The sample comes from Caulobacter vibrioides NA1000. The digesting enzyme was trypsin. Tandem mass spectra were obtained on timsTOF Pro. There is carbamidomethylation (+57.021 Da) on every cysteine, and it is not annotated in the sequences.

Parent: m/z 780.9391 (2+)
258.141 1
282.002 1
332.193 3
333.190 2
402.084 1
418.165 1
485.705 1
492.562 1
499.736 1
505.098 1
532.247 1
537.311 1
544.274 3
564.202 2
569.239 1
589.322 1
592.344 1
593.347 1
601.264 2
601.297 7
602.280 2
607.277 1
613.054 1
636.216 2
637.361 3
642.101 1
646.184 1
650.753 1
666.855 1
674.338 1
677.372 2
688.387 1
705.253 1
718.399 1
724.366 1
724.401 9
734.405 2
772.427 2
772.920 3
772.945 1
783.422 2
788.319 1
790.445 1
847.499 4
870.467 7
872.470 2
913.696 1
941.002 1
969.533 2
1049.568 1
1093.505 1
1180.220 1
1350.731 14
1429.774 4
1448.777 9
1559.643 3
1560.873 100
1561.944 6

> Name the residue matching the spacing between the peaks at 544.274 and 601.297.
A gap of 57.023 fits glycine (G), residue mass 57.021.

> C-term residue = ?
That is lysine (K).

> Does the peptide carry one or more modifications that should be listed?
Yes. Modification(s): deamidation on N13.

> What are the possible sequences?
1. LPPNGIVGVIGPN[+0.9840]GAGK - very likely

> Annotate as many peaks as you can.
332.193 y4 | 544.274 y6 | 601.297 y7 | 870.467 y10 | 969.533 y11 | 1350.731 y15 | 724.401 y16(2+) | 592.344 b6 | 847.499 b9 | 258.141 y3-NH3 | 772.427 precursor-NH3(2+) | 1560.873 precursor

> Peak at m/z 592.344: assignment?
m/z 592.344 is due to b6, that is, the first 6 residues (LPPNGI), charge 1+.

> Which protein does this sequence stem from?
Energy-dependent translational throttle protein EttA (ettA, A0A0H3CA59), residues 346 to 362.

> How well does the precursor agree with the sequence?
Compared with the calculated m/z (780.9408), the error amounts to -2.2 ppm.

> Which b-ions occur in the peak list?
b6 and b9.